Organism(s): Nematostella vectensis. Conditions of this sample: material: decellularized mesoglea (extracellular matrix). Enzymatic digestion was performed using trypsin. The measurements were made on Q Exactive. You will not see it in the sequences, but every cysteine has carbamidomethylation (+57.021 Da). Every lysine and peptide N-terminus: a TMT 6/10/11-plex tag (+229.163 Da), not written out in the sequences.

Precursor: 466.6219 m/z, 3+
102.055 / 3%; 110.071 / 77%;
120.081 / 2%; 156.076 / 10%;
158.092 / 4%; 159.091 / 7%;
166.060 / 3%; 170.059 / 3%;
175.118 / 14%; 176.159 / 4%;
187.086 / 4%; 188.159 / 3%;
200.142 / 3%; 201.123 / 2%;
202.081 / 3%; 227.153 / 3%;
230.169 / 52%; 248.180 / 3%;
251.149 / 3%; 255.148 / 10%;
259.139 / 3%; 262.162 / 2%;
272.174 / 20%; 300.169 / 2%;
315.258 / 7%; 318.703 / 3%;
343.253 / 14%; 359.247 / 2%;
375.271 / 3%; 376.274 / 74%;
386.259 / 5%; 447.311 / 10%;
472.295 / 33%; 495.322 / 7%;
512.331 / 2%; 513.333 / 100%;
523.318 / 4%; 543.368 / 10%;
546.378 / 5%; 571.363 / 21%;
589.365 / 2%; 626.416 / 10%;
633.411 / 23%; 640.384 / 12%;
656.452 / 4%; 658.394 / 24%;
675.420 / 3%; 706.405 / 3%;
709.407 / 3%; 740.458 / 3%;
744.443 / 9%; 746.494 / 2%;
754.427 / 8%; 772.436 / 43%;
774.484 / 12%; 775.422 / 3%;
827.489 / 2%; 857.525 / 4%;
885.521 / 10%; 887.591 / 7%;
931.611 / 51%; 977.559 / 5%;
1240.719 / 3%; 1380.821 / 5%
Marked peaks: 376.274 -> y1 +K, 513.333 -> y2 +H, 626.416 -> y3 +L, 740.458 -> y4 +N, 827.489 -> y5 +S, 343.253 -> b1 +I, 472.295 -> b2 +E, 571.363 -> b3 +V, 658.394 -> b4 +S, 772.436 -> b5 +N, 885.521 -> b6 +L, 359.247 -> y1-17, 495.322 -> y2-18, 640.384 -> b4-18, 754.427 -> b5-18, 315.258 -> a1, 543.368 -> a3, 744.443 -> a5, 857.525 -> a6, 202.081 -> int SN, 251.149 -> int LH, 102.055 -> Imm-E, 110.071 -> Imm-H, 230.169 -> tag ion
Likeliest peptide: IEVSNLHK [firm, 99%]
Elemental formula: C57[13C]8H110N14[15N]2O17
Calculated mass: 1396.8444 Da
Error: -0.4 ppm
Intensity explained: 67%
Measured neutral mass: 1396.844 Da